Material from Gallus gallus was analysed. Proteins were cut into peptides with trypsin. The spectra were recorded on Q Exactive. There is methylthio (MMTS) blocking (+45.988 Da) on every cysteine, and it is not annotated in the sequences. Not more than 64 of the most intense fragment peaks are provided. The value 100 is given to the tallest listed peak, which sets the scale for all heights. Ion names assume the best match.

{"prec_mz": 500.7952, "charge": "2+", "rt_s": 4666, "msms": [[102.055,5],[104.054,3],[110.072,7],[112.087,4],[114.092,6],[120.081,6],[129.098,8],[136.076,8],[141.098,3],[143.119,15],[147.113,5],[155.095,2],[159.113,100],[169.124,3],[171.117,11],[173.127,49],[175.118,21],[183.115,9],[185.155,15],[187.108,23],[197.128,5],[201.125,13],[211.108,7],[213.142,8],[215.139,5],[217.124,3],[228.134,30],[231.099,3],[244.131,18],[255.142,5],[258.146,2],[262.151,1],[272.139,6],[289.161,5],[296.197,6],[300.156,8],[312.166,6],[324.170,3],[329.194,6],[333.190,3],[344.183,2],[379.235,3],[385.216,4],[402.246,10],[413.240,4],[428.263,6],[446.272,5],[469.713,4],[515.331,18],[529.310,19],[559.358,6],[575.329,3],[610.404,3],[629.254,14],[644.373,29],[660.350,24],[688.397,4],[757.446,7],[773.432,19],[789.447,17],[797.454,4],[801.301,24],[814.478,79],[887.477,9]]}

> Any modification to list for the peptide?
No, none.

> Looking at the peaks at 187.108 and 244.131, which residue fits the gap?
Measured gap 57.023 versus residue mass 57.021: a match to glycine (G).

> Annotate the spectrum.
159.113	a2
814.478	y7
644.373	y5
187.108	b2
175.118	y1
515.331	y4
244.131	b3
402.246	y3
300.156	internal GLE
289.161	y2
102.055	E immonium
112.087	R-NH3 immonium
413.240	internal GLEI
385.216	y3-NH3
797.454	y7-NH3
379.235	y6(2+)

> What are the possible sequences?
SVGLEIINR
Probability: 99%
Another precursor seems to contribute: LNIMTVGPR, charge 2, m/z 500.78; its peaks: b2 228.134, y3 329.194, y4 428.263, y5 529.310, y6 660.350, y7 773.432, y8 887.477